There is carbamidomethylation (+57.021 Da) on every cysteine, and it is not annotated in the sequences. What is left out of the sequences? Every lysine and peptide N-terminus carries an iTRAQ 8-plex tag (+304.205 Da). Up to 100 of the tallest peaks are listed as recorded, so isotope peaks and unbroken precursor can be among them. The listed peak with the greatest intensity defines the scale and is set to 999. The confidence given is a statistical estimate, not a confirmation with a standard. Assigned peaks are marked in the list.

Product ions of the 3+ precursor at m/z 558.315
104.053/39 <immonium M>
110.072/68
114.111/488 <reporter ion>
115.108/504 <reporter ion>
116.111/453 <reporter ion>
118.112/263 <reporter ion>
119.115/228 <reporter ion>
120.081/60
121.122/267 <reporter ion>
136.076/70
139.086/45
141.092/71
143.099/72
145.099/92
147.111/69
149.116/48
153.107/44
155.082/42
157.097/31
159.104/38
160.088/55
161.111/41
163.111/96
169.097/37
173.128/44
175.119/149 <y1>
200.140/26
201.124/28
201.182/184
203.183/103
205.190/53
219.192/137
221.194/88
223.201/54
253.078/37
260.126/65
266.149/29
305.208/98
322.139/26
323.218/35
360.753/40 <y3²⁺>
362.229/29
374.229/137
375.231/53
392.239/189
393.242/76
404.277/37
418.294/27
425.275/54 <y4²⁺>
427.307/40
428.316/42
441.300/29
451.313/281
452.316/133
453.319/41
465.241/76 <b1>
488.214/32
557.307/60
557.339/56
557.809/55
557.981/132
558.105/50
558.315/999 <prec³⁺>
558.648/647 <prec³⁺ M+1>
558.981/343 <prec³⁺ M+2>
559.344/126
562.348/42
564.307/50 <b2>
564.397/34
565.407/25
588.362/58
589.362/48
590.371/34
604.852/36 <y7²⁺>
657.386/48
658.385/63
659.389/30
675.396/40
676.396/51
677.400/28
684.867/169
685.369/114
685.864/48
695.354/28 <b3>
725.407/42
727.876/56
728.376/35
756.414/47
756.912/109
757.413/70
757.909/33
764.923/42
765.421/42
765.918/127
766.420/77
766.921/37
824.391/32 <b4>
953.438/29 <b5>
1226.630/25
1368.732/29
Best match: CVMEELKR [0.90]
Modified residues: only the fixed ones
Calculated monoisotopic mass: 1671.9262 Da
Matched intensity: 48%
Backbone bonds with an ion: 6 of 7
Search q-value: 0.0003

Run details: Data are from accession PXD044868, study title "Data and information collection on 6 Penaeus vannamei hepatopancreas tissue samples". Sample organism: Penaeus vannamei. Sample details: material: hepatopancreas; treatment: white spot syndrome virus infection; time: 12 h post infection. The protease here was trypsin. Instrument = Q Exactive HF.